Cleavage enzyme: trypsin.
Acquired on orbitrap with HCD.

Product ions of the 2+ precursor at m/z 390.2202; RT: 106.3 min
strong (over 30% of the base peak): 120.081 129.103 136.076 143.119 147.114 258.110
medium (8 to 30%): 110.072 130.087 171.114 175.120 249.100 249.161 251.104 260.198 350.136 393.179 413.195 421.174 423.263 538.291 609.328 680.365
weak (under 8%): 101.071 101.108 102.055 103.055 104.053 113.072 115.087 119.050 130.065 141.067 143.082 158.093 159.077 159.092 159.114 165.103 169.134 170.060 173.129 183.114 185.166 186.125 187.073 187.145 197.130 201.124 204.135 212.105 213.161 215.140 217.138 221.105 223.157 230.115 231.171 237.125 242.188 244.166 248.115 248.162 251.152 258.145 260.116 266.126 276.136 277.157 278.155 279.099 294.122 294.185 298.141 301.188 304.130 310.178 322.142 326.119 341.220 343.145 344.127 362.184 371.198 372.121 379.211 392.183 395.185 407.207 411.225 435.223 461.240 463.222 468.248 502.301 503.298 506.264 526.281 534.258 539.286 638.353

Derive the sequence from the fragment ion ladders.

The precursor at m/z 390.2202 with charge 2+ has a neutral mass of 778.426 Da.

From a start of water plus a proton (19.018), the y ions read from the C-terminal end:
y1 147.114: +128.096 = K
y2 260.198: +113.084 = L/I
y3 423.263: +163.065 = Y
y4 538.291: +115.028 = D
y5 609.328: +71.037 = A
y6 680.365: +71.037 = A
Intact peptide (MH+) less the final y ion: 99.07 = V

The matching peptide is VAADYLK; 778.423 Da is its calculated mass. The ladders do not distinguish L from I.

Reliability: 99%
Peak annotations:
* 136.076 = imm Y
* 258.110 = int(AAD)
* 147.114 = y1
* 143.119 = a2
* 129.103 = y1-H2O
* 260.198 = y2
* 680.365 = y6
* 130.087 = y1-NH3
* 350.136 = int(ADY)
* 171.114 = b2
* 609.328 = y5
* 423.263 = y3
* 421.174 = int(AADY)
* 538.291 = y4
* 242.188 = y2-H2O
* 392.183 = int(DYL)
* 463.222 = int(ADYL)
* 101.108 = imm K